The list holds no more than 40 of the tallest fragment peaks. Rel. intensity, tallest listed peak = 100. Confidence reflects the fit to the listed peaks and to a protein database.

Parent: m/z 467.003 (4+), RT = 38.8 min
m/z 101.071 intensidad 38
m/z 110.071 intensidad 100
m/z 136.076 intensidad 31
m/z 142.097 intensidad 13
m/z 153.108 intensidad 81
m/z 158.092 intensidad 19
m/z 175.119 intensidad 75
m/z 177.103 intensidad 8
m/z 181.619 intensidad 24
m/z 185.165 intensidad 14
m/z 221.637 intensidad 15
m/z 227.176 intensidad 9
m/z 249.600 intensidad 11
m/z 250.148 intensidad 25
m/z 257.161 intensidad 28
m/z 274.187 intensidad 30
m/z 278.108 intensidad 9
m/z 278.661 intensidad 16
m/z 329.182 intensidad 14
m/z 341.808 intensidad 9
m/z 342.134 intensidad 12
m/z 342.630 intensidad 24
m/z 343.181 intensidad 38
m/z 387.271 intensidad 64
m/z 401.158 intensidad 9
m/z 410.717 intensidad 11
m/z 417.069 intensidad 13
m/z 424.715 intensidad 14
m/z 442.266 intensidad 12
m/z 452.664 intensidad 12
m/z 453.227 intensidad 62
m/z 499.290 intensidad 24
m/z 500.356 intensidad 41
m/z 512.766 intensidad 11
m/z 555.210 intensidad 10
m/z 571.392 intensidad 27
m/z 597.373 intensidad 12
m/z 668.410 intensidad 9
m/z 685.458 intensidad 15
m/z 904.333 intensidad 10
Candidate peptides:
  (itraq8)-HGE(cam)YGFQNALIVR | tentative, 40%
  (itraq8)-H(cam)GEYGFQNALIVR | doubtful, 35%
Assigned peaks, taking the likeliest candidate: 101.071: imm. Q, 110.071: imm. H, 136.076: imm. Y, 158.092: y1-NH3, 175.119: y1, 221.637: b1++, 227.176: internal LI, 250.148: b2++, 257.161: y2-NH3, 274.187: y2, 343.181: b3++, 387.271: y3, 424.715: b4++, 442.266: b1, 453.227: b5++, 499.290: b2, 500.356: y4, 571.392: y5, 668.410: y6-NH3

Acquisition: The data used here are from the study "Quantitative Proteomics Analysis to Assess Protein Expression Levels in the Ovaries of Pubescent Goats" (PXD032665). Sample organism: Capra hircus. Sample conditions: strain: Anhui white goat; material: ovary; itraq mix: prepubertal and pubertal ovaries. The peptides result from digestion with trypsin. The experiment used Q Exactive HF as its mass spectrometer.